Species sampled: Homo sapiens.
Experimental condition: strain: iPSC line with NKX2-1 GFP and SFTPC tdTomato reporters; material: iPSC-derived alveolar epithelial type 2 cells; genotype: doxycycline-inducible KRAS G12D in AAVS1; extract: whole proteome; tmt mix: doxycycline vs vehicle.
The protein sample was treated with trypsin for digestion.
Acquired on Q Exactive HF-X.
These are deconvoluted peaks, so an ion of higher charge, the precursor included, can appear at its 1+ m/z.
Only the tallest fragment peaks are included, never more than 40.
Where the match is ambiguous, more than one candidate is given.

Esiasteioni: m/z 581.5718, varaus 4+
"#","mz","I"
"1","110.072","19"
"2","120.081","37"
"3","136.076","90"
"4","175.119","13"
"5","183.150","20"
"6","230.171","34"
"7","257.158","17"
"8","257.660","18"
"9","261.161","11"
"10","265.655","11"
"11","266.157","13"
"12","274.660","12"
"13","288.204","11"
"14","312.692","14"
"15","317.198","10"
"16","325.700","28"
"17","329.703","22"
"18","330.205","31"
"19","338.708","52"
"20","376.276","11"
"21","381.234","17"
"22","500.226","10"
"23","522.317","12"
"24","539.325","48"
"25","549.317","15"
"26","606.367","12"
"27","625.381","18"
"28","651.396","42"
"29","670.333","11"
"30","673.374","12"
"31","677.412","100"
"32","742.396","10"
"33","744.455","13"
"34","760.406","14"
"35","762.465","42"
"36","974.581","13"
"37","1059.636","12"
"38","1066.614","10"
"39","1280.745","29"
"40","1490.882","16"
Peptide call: HSQFIGYPITLYLEK[TMT6plex]ER
Estimated probability: 80%
Close rivals: another sequence or form, probability 20%
Neutral mass: 2322.258 Da
Peak identities: {"136.076": "Imm-Y", "120.081": "Imm-F", "230.171": "whole tag", "1280.745": "y8", "110.072": "Imm-H", "1490.882": "y10", "175.119": "y1", "670.333": "b6", "500.226": "b4", "1066.614": "y6"}